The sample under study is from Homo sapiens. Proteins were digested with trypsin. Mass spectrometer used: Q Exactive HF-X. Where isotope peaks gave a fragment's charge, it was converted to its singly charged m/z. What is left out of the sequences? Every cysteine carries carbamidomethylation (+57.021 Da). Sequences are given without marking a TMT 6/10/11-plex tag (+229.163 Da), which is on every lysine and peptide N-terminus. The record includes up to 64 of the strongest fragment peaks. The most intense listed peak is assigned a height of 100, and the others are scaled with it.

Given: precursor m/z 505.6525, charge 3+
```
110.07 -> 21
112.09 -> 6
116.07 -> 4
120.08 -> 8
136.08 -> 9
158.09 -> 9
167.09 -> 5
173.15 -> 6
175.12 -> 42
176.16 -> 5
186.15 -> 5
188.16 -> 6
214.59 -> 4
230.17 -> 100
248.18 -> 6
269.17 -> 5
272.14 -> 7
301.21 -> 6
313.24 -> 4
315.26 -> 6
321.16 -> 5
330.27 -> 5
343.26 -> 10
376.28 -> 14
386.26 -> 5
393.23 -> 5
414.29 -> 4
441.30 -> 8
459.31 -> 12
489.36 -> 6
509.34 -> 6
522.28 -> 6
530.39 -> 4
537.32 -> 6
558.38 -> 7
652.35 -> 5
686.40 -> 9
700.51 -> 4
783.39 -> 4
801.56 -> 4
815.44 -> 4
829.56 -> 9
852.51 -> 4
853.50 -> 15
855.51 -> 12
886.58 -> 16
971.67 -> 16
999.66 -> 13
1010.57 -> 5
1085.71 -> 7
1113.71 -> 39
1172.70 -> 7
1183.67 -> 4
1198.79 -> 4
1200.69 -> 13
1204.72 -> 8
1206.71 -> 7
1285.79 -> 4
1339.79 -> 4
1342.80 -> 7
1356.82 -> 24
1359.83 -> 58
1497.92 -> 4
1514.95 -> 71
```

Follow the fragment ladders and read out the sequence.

The precursor, m/z 505.6525 with charge state 3+, has neutral mass 1513.936 Da.

Starting from water plus a proton (19.018), the y series reads from the C-terminus:
y1 175.12: +156.10 = R
y(n) 686.40: +511.28 = unidentified residues
y(n) 815.44: +129.04 = E
y(n) 1172.70: +357.26 = K(+229.16)
From the final y ion to the full peptide (MH+): 342.24 = L/I with the terminal +229.16

b ladder from the N-terminus, baseline proton = 1.007:
b1 343.26: +342.25 = L/I with the terminal +229.16
b2 700.51: +357.25 = K(+229.16)
b3 829.56: +129.05 = E
b4 886.58: +57.02 = G
b5 999.66: +113.08 = L/I
b6 1113.71: +114.05 = N
Gap between the last b ion and the whole peptide (MH+, less water): 383.22 = unidentified residues

Joining the ladders at b 1113.71 and y 175.12: 227.12 = a gap that may be A + R, or L/I + N, or Q + V (this step gives no order)

From these steps alone: LKEGLN<gap 227.12>R. Leu and Ile weigh the same, so both are written L.

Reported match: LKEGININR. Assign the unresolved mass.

227.12: IN, 227.127 by calculation
Its calculated mass is 1513.935 Da, and the precursor gives 1513.936.

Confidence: very strong
Annotation:
y1 175.12
y6 686.40
y7 815.44
y8 1172.70
b1 343.26
b2 700.51
b3 829.56
b4 886.58
b5 999.66
b6 1113.71
y1-NH3 158.09
y2-NH3 272.14
a1 315.26
a3 801.56
a5 971.67
a6 1085.71
parent 1514.95
imm R-NH3 112.09
intact tag 230.17